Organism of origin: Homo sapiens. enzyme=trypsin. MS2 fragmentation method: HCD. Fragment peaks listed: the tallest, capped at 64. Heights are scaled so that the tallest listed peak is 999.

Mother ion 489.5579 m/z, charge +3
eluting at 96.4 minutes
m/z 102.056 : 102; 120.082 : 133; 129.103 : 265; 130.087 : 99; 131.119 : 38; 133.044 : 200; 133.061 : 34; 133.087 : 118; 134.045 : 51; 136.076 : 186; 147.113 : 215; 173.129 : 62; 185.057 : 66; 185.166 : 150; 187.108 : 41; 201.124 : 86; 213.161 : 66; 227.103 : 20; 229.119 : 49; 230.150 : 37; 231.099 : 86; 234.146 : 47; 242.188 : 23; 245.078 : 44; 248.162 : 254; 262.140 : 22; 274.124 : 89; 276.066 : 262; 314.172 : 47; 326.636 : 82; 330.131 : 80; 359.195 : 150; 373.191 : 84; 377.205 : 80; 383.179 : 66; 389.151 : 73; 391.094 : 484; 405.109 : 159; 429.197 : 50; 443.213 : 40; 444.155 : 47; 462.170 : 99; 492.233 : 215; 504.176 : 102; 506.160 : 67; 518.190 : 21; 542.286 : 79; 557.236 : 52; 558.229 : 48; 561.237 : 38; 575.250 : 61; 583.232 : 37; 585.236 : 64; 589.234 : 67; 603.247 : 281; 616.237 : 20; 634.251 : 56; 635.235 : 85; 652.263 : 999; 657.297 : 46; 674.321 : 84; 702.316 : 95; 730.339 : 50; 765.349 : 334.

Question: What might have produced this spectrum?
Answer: VLC(+57.02)DDVIC(+57.02)DETK
Reliability: 0.99
Runners-up: -

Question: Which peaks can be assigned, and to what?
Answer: 102.06 [Imm-E], 129.10 [y1-H2O], 130.09 [y1-NH3], 133.04 [Imm-C(cam)], 134.05 [Imm-C(cam) iso1], 147.11 [y1], 185.17 [a2], 213.16 [b2], 230.15 [y2-H2O], 231.10 [internal ET], 245.08 [internal DE], 248.16 [y2], 274.12 [internal LC(+57.02)], 276.07 [internal C(+57.02)D], 326.64 [y5^2+], 330.13 [internal DDV], 359.20 [y3-H2O], 373.19 [b3], 377.21 [y3], 383.18 [y6^2+], 389.15 [internal LC(+57.02)D], 391.09 [internal C(+57.02)DD], 405.11 [internal C(+57.02)DE], 443.21 [internal DDVI], 492.23 [y4], 504.18 [internal LC(+57.02)DD], 506.16 [internal C(+57.02)DET], 518.19 [internal IC(+57.02)DE], 575.25 [a5], 585.24 [b5-H2O], 603.25 [b5], 634.25 [y5-H2O], 635.24 [y5-NH3], 652.26 [y5], 674.32 [a6], 702.32 [b6], 765.35 [y6]

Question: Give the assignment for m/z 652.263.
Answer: The peak at m/z 652.263 comes from y5, that is, the last 5 residues (CDETK), charge 1+.

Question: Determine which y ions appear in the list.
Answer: y1, y2, y3, y4, y5 and y6.